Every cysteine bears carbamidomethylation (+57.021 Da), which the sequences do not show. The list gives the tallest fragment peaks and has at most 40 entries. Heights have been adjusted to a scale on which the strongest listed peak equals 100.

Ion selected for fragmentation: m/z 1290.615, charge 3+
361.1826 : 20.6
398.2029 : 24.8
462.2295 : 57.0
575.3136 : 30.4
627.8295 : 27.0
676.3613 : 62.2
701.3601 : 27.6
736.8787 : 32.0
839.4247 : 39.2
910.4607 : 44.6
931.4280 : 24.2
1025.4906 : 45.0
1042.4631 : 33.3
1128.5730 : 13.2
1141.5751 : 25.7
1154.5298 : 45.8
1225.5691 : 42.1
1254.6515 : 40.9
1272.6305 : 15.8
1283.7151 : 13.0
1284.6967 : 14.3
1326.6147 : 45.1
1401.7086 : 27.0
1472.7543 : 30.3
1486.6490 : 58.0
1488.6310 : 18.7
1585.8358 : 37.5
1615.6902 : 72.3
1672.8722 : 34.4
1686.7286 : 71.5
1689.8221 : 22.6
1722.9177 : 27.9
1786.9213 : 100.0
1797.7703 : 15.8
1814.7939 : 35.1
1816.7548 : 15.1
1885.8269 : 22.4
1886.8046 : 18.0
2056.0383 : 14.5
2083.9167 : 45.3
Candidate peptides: unidentified

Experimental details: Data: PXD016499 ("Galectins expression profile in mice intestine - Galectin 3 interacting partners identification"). Sample from Mus musculus. The sample: strain: C57BL/6; material: jejunum enterocytes. Digestion: trypsin. For these spectra the fragmentation method was HCD.